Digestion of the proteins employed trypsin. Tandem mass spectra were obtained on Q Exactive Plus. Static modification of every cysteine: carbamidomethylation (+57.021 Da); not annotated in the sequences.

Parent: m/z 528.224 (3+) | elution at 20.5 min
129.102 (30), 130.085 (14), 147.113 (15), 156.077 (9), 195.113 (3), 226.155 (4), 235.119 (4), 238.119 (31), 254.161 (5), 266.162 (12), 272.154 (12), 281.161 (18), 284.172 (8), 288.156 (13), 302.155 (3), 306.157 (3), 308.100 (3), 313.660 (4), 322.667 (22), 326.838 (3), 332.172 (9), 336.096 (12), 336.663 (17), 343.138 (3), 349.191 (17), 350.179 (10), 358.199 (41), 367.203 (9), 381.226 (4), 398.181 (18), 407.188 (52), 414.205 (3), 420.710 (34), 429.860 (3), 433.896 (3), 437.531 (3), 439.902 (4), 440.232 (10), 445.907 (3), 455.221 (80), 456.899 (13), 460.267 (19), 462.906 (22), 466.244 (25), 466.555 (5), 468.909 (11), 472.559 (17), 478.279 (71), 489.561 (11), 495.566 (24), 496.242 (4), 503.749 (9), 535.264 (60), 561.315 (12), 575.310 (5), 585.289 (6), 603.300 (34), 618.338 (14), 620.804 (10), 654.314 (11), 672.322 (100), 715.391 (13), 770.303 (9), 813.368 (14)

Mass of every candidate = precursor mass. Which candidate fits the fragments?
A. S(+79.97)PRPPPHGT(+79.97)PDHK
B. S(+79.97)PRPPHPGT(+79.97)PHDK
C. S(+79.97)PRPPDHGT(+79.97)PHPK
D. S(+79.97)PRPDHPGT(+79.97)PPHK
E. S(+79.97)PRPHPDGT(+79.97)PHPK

Option D. Counting the matched b and y ions gives 3 for A, 2 for B, 3 for C, 7 for D and 3 for E.

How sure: confident, 99%
Fragment annotation: 129.102: y(1)-H2O; 130.085: y(1)-NH3; 147.113: y(1); 195.113: internal-PP; 235.119: internal-HP; 254.161: internal-PR; 266.162: y(2)-H2O; 281.161: y(5)-H3PO4 2+; 284.172: y(2); 332.172: internal-PPH; 336.096: internal-PGT(+79.97); 336.663: b(6)-H3PO4 2+; 358.199: y(7)-H3PO4 2+; 381.226: y(3); 398.181: y(7)-H2O 2+; 407.188: y(7) 2+; 460.267: y(4)-H2O; 466.244: internal-PRPD; 472.559: y(12) 3+; 478.279: y(4); 495.566: precursor-H3PO4 3+; 535.264: b(5)-H3PO4; 561.315: y(5)-H3PO4; 603.300: internal-PRPDH; 618.338: y(6)-H3PO4; 672.322: b(6)-H3PO4; 715.391: y(7)-H3PO4; 770.303: b(6); 813.368: y(7)